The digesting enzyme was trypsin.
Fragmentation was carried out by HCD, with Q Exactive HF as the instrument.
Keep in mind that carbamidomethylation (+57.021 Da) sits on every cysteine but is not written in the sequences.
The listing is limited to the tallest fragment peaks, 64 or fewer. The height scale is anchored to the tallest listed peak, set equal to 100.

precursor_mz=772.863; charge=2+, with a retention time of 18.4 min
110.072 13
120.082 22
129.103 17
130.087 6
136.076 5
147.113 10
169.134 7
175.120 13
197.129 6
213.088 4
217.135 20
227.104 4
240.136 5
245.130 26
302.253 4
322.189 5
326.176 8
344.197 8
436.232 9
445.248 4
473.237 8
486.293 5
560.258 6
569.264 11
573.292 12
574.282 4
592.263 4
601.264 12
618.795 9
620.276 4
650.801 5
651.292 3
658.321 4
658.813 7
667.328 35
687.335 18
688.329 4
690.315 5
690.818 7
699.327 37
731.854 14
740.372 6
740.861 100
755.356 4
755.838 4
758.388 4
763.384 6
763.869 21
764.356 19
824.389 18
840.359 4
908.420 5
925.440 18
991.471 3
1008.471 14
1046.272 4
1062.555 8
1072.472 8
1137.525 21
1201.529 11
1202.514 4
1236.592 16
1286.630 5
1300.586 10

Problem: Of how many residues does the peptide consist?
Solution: A total of 12 residues.

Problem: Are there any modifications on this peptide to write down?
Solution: Yes, it bears oxidation on M5.

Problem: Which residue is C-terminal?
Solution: R, that is, arginine.

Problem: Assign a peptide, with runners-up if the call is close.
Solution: FPVEM[Oxidation]THNHNFR
Estimated probability: 0.99
Alternatives: none close

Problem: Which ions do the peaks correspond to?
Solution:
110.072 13 immonium H
120.082 22 immonium F
129.103 17 ?
130.087 6 ?
136.076 5 ?
147.113 10 ?
169.134 7 internal PV-CO
175.120 13 y1+
197.129 6 internal PV
213.088 4 ?
217.135 20 a2+
227.104 4 ?
240.136 5 ?
245.130 26 b2+
302.253 4 ?
322.189 5 y2+
326.176 8 ?
344.197 8 b3+
436.232 9 y3+
445.248 4 a4+
473.237 8 b4+
486.293 5 ?
560.258 6 ?
569.264 11 y9-CH4SO++
573.292 12 y4+
574.282 4 ?
592.263 4 y9-H2O++
601.264 12 y9++
618.795 9 y10-CH4SO++
620.276 4 b5+
650.801 5 y10++
651.292 3 ?
658.321 4 ?
658.813 7 ?
667.328 35 y11-CH4SO++
687.335 18 y5+
688.329 4 ?
690.315 5 y11-H2O++
690.818 7 y11-NH3++
699.327 37 y11++
731.854 14 ?
740.372 6 ?
740.861 100 prec-CH4SO++
755.356 4 ?
755.838 4 ?
758.388 4 ?
763.384 6 ?
763.869 21 ?
764.356 19 prec-NH3++
824.389 18 y6+
840.359 4 ?
908.420 5 y7-NH3+
925.440 18 y7+
991.471 3 ?
1008.471 14 ?
1046.272 4 ?
1062.555 8 ?
1072.472 8 y8+
1137.525 21 y9-CH4SO+
1201.529 11 y9+
1202.514 4 ?
1236.592 16 y10-CH4SO+
1286.630 5 ?
1300.586 10 y10+

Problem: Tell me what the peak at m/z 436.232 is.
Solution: The peak at m/z 436.232 comes from y3+, that is, the last 3 residues (NFR), charge 1+.

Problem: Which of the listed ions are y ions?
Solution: y1, y2, y3, y4, y5, y6, y7, y8, y9, y10 and y11.

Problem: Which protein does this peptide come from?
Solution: Serpin family D member 1 (SERPIND1, F7BM31), residues 300 to 311.